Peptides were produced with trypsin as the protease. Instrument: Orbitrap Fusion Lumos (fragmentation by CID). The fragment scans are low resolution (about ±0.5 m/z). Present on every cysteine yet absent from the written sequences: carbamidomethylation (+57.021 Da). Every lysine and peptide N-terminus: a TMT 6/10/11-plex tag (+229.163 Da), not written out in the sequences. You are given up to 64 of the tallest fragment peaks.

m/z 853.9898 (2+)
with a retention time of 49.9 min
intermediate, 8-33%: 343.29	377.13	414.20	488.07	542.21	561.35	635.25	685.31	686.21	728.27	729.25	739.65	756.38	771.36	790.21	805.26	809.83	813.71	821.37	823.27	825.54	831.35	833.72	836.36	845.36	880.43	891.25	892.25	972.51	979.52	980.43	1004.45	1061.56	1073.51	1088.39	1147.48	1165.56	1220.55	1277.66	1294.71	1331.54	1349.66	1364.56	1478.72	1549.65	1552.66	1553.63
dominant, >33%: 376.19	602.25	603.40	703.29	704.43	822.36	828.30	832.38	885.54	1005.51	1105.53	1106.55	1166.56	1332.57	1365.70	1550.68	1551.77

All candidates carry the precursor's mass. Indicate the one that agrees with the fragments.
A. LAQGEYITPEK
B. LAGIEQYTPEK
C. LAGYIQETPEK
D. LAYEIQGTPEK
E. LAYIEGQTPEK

Choice A, LAQGEYITPEK.

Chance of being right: 99%
Ion assignments:
* 376.19 = y_1
* 602.25 = y_3
* 703.29 = y_4
* 979.52 = y_6
* 1165.56 = y_8
* 1364.56 = y_10
* 343.29 = b_1
* 414.20 = b_2
* 542.21 = b_3
* 728.27 = b_5
* 891.25 = b_6
* 1004.45 = b_7
* 1105.53 = b_8
* 1331.54 = b_10
* 685.31 = y_4-H2O
* 1147.48 = y_8-H2O
* 1088.39 = b_8-NH3
* 377.13 = y_1 isotope
* 603.40 = y_3 isotope